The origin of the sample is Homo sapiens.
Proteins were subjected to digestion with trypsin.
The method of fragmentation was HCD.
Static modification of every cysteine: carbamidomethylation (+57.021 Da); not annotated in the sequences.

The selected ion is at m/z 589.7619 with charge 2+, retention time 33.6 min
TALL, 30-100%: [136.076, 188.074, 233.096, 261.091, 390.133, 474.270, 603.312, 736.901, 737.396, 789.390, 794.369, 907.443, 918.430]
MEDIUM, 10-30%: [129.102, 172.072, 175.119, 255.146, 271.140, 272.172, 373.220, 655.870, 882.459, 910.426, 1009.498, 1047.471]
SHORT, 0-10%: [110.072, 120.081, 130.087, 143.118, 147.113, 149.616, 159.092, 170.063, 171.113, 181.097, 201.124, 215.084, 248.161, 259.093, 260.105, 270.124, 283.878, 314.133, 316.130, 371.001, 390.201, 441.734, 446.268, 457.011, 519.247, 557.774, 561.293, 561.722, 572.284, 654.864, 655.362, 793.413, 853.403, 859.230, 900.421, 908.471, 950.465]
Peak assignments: y1 +R 175.12 | y2 +P 272.17 | y3 +T 373.22 | y4 +T 474.27 | y5 +E 603.31 | y6 +W 789.39 | y7 +E 918.43 | y8 +Q[Deamidated] 1047.47 | b2 +MQ[Deamidated] 261.09 | b3 +E 390.13 | y2-17 255.15 | y7-18 900.42 | a2 233.10 | internal Q[Deamidated]E 259.09 | internal EW 316.13 | W immonium 159.09
Interpretation: MQ[Deamidated]EWETTPR, probability 0.99
Share of listed intensity explained: 52%
Cleavages seen: 8 of 8
Source protein: FYVE, RhoGEF and PH domain-containing protein 4 (FGD4, Q96M96)
Measured neutral mass: 1177.509 Da
Stretches of unproven order: none